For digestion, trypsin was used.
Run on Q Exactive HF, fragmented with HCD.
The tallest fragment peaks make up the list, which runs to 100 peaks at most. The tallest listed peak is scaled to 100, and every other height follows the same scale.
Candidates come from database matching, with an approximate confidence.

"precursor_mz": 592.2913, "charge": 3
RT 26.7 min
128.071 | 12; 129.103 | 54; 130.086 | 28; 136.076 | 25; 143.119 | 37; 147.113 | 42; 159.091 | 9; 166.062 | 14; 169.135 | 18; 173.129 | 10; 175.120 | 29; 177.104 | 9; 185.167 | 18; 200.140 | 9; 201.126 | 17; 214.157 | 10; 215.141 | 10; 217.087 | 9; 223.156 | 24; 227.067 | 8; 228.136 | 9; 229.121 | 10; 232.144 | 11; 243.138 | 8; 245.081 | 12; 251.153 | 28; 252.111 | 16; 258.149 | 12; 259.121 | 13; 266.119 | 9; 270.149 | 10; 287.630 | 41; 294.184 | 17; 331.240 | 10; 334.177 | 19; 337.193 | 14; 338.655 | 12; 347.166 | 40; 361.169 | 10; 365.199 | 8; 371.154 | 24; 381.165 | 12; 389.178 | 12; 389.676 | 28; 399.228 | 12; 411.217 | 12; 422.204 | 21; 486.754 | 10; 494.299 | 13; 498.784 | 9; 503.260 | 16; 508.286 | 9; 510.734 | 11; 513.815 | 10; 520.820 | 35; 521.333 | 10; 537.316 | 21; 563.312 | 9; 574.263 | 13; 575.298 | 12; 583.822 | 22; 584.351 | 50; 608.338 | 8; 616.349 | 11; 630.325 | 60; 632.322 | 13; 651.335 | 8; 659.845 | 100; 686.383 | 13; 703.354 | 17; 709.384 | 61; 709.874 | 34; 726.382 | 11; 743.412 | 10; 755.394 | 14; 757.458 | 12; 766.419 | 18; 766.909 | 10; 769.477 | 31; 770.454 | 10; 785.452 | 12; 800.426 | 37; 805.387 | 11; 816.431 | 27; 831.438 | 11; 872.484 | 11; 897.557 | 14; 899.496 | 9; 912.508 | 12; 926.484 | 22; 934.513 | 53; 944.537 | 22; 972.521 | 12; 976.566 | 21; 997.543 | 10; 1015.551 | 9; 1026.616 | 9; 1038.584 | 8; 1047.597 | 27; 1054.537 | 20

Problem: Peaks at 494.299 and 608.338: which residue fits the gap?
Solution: Delta = 114.039; match: asparagine (N) (residue mass 114.043).

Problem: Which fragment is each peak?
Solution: 147.113 = y1, 294.184 = y2, 494.299 = y4, 608.338 = y5, 755.394 = y6, 926.484 = y8, 1054.537 = y10, 252.111 = b2, 389.178 = b3, 259.121 = b4++, 574.263 = b5, 287.630 = b5++, 361.169 = b6++, 389.676 = b7++, 510.734 = b10++, 129.103 = y1-H2O, 130.086 = y1-NH3, 371.154 = b3-H2O, 381.165 = b7-NH3++

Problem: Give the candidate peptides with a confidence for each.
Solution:
- HNHQGFGAGNFNSLFK (confidence 0.99)